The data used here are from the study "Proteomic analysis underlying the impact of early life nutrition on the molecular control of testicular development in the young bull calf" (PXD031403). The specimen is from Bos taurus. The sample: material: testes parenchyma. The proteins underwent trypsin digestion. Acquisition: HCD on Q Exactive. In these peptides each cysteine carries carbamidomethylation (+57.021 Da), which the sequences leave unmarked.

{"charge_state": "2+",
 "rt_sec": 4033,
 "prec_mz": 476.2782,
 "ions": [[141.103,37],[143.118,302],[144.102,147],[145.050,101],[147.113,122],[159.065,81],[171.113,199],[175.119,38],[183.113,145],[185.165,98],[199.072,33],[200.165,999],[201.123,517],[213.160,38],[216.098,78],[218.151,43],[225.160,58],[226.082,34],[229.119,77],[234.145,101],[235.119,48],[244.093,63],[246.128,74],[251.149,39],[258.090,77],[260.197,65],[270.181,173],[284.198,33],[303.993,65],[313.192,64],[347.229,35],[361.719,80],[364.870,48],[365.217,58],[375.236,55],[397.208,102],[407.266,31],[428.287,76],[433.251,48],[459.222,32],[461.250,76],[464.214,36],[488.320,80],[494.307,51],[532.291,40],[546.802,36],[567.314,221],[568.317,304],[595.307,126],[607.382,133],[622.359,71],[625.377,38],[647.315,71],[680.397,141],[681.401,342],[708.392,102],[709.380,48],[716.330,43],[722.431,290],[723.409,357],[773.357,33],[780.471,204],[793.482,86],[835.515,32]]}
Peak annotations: y1 +K 147.113, y2 +L 260.197, y3 +S 347.229, y5 +IF 607.382, y7 +SV 793.482
Putative IDs:
- ASSVIFSLK, probability 0.90
Mods: none
Monoisotopic mass: 950.5437 Da
Mass error: -1.9 ppm
Share of listed intensity explained: 6%
Protein match: Integrin-linked kinase-associated serine/threonine phosphatase 2C (ILKAP, Q0IIF0)
Species: Bos taurus
Neutral mass: 950.542 Da
Order taken from the database: A1-S2, S3-V4, I5-F6